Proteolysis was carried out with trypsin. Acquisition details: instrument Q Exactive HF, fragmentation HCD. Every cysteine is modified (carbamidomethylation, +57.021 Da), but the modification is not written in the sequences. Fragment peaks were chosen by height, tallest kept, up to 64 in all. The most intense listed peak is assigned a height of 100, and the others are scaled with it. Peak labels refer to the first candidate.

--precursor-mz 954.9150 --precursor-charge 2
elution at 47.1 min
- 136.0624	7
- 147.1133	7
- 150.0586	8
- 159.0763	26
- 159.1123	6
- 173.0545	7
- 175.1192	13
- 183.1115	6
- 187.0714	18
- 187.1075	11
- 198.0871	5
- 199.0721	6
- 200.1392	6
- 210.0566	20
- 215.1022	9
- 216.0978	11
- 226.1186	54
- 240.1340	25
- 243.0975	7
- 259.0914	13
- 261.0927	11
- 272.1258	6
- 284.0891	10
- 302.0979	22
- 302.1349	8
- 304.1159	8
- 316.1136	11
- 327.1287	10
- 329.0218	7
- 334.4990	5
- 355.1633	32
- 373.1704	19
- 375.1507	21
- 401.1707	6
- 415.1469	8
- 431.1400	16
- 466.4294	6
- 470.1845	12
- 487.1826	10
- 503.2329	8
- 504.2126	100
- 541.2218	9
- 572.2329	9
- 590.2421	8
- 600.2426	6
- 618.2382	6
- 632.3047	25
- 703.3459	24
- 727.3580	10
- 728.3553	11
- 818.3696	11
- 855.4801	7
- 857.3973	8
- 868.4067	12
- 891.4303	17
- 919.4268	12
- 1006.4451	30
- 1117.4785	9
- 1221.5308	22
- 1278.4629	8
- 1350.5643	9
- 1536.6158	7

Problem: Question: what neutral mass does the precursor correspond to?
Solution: Applying (m/z − 1.00728) × 2 yields 1907.815 Da.

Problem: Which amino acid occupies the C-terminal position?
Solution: That is methionine (M).

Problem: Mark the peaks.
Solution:
150.06 → y1
504.21 → y4
632.30 → y5
703.35 → y6
818.37 → y7
919.43 → y8
1006.45 → y9
1221.53 → y11
1350.56 → y12
159.08 → b2
373.17 → b4
261.09 → y2-18
487.18 → y4-17
1117.48 → y10-17
240.13 → b3-18
355.16 → b4-18
541.22 → b6-18
159.11 → internal-SV-28
173.05 → internal-DG
187.07 → internal-GE
187.11 → internal-SV
198.09 → internal-SQ-18
200.14 → internal-AK
215.10 → internal-VD
216.10 → internal-SQ
226.12 → internal-PQ
259.09 → internal-EE
272.13 → internal-VDG
284.09 → internal-DGE-18
302.10 → internal-DGE
302.13 → internal-SVD
304.12 → internal-STD
316.11 → internal-GEE
375.15 → internal-STDA
431.14 → internal-DGEE

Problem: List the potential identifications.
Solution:
* ASVDGEESQSTDAKPQEM (confidence 0.99)

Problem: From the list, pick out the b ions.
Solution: b2 and b4.

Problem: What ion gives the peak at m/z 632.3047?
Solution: Ion: y5. m/z: 632.3047. Corresponds to the last 5 residues (KPQEM), charge 1+.

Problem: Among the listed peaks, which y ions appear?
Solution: y1, y4, y5, y6, y7, y8, y9, y11 and y12.

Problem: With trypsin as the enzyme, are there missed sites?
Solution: Count: 0.